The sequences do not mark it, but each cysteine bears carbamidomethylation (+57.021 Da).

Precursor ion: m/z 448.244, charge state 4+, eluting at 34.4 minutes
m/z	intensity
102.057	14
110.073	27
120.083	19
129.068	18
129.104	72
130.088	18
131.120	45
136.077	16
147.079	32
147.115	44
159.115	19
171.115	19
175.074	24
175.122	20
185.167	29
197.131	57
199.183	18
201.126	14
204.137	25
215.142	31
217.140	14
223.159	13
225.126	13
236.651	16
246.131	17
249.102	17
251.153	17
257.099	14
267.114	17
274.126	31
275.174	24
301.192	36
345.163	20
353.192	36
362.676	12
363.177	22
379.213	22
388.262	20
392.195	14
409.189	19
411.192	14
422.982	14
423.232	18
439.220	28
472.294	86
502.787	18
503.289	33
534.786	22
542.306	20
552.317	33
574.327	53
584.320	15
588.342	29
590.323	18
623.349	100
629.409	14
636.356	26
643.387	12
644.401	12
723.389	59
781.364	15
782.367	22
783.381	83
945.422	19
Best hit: TPSSHIVSFSM[Oxidation]KPVTR, 90%
Theoretical neutral mass: 1788.9193 Da; Intensity explained: 16%; Bonds covered: 5 of 15; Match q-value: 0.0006; Taxon: Brochothrix thermosphacta; Order not shown by the fragments: P2-I6, S8-K12, P13-T15
Explained peaks:
110.073	H immonium
120.083	F immonium
171.115	a2
175.122	y1
236.651	y4^2
422.982	y15^4
423.232	y15^4 M+1
472.294	y4
502.787	y9-CH4SO^2
534.786	y9^2
584.320	y10^2

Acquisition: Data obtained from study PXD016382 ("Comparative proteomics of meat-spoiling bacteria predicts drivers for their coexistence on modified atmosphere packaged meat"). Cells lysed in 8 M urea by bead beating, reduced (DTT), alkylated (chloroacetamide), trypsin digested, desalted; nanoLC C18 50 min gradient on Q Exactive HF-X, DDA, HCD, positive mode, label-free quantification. The sample: material: bacterial cells; medium: meat simulation medium; time: exponential growth phase. The proteins underwent trypsin digestion. For these measurements the instrument was Q Exactive HF-X and fragmentation was done by HCD.